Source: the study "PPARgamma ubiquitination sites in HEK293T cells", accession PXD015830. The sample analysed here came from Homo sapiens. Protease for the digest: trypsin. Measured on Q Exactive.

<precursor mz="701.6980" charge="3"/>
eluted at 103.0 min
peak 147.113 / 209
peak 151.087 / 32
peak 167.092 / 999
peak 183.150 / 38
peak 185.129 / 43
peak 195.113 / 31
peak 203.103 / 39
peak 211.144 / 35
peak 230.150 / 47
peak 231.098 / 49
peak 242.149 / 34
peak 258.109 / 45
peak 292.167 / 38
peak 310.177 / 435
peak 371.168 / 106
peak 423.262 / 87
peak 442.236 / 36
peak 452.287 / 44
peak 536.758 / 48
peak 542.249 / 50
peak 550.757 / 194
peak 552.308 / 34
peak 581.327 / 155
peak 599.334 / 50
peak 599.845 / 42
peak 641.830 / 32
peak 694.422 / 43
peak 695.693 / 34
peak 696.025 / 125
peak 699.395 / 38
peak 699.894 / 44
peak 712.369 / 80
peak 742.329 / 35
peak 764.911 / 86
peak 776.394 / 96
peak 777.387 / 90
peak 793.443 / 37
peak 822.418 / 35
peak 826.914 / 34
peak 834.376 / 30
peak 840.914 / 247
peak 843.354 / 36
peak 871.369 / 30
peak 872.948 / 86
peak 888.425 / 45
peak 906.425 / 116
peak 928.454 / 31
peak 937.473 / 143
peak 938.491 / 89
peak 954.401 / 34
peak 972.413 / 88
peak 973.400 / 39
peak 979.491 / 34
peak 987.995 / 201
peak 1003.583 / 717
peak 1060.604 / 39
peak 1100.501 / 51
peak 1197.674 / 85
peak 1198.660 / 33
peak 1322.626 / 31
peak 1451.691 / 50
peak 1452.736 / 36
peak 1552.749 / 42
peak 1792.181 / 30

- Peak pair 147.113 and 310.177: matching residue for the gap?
  Spacing 163.064 -> tyrosine (Y), residue mass 163.063.

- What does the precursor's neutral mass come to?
  2102.072 Da; that is (m/z − 1.00728) times 3.

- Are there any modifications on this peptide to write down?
  Yes, list carbamidomethylation on H9.

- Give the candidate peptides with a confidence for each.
  KTETDMSLH(+57.02)PLLQEIYK, probability 90%

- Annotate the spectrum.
  y1: 147.11
internal-PL-CO: 183.15
internal-TE-CO: 203.10
internal-PL: 211.14
b2: 230.15
internal-TE: 231.10
internal-LQ: 242.15
internal-QE: 258.11
y2-H2O: 292.17
y2: 310.18
y3: 423.26
b4-H2O: 442.24
internal-PLLQ: 452.29
b9-NH3++: 542.25
b9++: 550.76
y4: 552.31
internal-PLLQE: 581.33
y9++: 599.33
precursor-H2O+++: 695.69
precursor-NH3+++: 696.03
y11++: 699.40
y11++ isotope: 699.89
b12++: 712.37
y12++: 764.91
b13++: 776.39
y6: 793.44
y13++: 822.42
b14++: 840.91
y14++: 872.95
b8-H2O: 888.43
b8: 906.43
y15-H2O++: 928.45
y15++: 937.47
y16-NH3++: 979.49
y16++: 988.00
y8: 1003.58
b9: 1100.50
y9: 1197.67

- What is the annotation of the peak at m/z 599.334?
  The peak at m/z 599.334 is y9++: the last 9 residues (HPLLQEIYK), charge 2+.

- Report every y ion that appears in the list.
  y1, y2, y3, y4, y6, y8, y9, y11, y12, y13, y14, y15 and y16.